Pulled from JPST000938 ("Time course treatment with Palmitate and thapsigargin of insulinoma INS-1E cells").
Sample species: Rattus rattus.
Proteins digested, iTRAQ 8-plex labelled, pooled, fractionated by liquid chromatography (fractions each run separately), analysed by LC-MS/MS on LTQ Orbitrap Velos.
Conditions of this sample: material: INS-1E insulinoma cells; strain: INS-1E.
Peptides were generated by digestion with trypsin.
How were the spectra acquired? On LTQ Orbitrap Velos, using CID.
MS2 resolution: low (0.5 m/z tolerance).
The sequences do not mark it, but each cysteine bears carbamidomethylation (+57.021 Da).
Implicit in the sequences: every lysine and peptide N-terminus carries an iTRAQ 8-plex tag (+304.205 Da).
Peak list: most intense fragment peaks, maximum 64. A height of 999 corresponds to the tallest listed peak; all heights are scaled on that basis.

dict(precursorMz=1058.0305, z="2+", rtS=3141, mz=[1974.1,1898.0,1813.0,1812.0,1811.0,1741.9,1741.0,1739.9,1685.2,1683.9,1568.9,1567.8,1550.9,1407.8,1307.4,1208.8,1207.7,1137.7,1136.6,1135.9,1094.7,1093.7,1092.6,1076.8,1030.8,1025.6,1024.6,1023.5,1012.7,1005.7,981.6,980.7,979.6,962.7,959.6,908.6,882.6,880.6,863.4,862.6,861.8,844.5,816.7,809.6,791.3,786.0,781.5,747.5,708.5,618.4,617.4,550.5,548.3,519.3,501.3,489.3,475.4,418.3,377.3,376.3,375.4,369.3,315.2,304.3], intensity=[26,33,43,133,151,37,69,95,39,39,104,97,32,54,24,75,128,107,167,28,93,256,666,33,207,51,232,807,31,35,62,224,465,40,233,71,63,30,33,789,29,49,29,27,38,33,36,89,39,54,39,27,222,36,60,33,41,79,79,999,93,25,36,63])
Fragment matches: {"y7": 882.6, "y8": 979.6, "y9": 1092.6, "y10": 1207.7, "y12": 1407.8, "y13": 1567.8, "y15": 1739.9, "b1": 376.3, "b3": 548.3, "b4": 708.5, "b5": 809.6, "b6": 908.6, "b7": 1023.5, "b8": 1136.6, "y13-NH3": 1550.9, "b5-H2O": 791.3, "b7-H2O": 1005.7, "a5": 781.5, "a6": 880.6, "b1 iso1": 377.3, "y8 iso1": 980.7, "b7 iso1": 1024.6, "y9 iso1": 1093.7, "b8 iso1": 1137.7, "y10 iso1": 1208.8, "y13 iso1": 1568.9, "y15 iso1": 1741.0}
Candidates:
#1 AGDCTVDIPGCLLYTR 0.99
Modified residues: only the fixed ones; Chemical formula: C83[13C]7H147N24[15N]O29S2; Calculated monoisotopic mass: 2114.0443 Da; Error: +1.0 ppm; Share of listed intensity explained: 64%; Cleavages seen: 8 of 15; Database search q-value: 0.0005; Precursor neutral mass: 2114.046 Da; Residues the ladder does not order: G2-D3, G10-R16